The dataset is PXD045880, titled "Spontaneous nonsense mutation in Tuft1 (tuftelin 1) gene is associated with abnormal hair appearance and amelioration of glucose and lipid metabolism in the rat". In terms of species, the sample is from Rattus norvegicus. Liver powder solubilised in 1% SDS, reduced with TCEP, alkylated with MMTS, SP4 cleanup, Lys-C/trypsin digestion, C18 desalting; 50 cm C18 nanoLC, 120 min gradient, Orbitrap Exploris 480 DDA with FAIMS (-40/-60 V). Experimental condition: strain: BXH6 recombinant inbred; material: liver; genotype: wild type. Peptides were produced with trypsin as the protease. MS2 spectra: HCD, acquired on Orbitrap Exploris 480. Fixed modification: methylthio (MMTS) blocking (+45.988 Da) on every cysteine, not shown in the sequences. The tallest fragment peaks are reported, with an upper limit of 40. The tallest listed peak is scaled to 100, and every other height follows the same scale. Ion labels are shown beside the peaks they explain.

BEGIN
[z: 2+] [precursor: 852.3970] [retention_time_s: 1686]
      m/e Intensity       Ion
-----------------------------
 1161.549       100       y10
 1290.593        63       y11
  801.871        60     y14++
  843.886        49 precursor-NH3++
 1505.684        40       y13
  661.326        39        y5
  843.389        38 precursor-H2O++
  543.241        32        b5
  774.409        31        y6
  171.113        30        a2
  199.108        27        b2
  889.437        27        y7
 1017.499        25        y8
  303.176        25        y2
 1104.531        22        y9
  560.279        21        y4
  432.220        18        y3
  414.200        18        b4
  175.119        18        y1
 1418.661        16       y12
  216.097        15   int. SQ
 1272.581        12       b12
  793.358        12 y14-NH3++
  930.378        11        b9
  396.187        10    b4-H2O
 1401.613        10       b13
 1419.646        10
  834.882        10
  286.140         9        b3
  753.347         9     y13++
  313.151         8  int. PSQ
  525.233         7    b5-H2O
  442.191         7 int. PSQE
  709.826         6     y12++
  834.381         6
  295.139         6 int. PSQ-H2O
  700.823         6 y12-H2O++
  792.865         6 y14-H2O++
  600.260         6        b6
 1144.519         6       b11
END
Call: TPSQEGSQDLTQEQR
Posterior probability: 99%
Mods: none; Calculated monoisotopic mass: 1702.7758 Da; Share of listed intensity explained: 97%; Backbone bonds with an ion: 14 of 14; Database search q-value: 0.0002; From protein: Peroxisomal ATPase PEX1 (Pex1, D3ZZB2); Residues: 1179-1193; Species: Rattus norvegicus; Precursor neutral mass: 1702.779 Da; Order not shown by the fragments: none